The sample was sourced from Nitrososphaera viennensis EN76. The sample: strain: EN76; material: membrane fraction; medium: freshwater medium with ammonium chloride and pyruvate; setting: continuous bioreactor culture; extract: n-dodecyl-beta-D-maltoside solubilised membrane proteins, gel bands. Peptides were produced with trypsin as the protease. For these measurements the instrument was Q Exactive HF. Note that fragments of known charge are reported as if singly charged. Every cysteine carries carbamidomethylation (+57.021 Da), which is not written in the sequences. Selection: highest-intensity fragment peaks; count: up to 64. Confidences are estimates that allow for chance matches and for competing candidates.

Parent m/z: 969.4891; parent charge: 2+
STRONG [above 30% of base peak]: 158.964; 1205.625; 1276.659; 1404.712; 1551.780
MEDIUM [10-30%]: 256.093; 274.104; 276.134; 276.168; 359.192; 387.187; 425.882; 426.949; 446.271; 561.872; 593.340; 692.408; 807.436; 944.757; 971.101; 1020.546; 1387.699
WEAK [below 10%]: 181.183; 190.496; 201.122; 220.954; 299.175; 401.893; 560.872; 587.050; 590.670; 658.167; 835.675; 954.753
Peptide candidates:
  ASDIFQAGQNVDVFGITR [very high, 99%]
PTMs: none | Chemical formula: C85H132N24O28 | Intensity explained: 61% | Backbone bonds with an ion: 11 of 17 | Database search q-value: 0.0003 | Stretches of unproven order: A1-D3, G8-Q9, N10-V11, G15-I16, T17-R18
Fragment assignments:
ion	m/z
b3-H2O	256.093
b3	274.104
internal FQ	276.134
y2	276.168
a4	359.192
b4	387.187
y4	446.271
y5	593.340
y6	692.408
y7	807.436
y9	1020.546
y11	1205.625
y12	1276.659
y13-NH3	1387.699
y13	1404.712
y14	1551.780